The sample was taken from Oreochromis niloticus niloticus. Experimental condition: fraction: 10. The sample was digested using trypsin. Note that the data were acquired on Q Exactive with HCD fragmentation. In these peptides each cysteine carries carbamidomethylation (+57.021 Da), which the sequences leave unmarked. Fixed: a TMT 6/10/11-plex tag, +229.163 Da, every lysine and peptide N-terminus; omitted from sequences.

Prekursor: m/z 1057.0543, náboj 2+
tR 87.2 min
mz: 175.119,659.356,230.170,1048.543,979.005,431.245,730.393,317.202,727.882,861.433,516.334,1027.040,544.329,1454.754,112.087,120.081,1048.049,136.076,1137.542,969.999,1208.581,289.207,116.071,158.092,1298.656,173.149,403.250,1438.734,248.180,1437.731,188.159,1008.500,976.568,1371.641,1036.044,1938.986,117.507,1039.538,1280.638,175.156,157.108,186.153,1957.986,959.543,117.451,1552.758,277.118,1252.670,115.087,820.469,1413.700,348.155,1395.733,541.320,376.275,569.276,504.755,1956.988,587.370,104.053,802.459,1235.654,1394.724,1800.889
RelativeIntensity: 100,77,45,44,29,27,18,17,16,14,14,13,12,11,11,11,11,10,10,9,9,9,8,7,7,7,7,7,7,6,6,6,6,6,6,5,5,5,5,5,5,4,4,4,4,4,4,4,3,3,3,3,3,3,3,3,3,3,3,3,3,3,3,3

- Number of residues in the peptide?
  16 residues in total.

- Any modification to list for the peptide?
  No, none.

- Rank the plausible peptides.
  SNIDAMFEAYIANLRR [high]

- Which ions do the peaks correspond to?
  imm M	104.053
imm R-NH3	112.087
imm F	120.081
imm Y	136.076
y1-H2O	157.108
y1-NH3	158.092
y1	175.119
cleaved tag	230.170
int(FE)	277.118
a1	289.207
b1	317.202
int(FEA)	348.155
a2	403.250
b2	431.245
a3	516.334
y4-NH3	541.320
b3	544.329
b4	659.356
y12^2+	727.882
b5	730.393
b6	861.433
y8-NH3	959.543
b15^2+	969.999
y8	976.568
b7	1008.500
parent-H2O^2+	1048.049
parent-NH3^2+	1048.543
b8	1137.542
b9	1208.581
y10-NH3	1235.654
y10	1252.670
b10	1371.641
y12-NH3	1437.731
y12-NH3 M+1	1438.734
y12	1454.754
y13-NH3	1552.758
b15	1938.986

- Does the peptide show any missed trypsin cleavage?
  The chain stayed uncut after R15, which makes 1.

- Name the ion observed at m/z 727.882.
  Peak at m/z 727.882, assigned y12^2+: the last 12 residues (AMFEAYIANLRR), charge 2+.

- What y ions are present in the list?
  y1, y8, y10 and y12.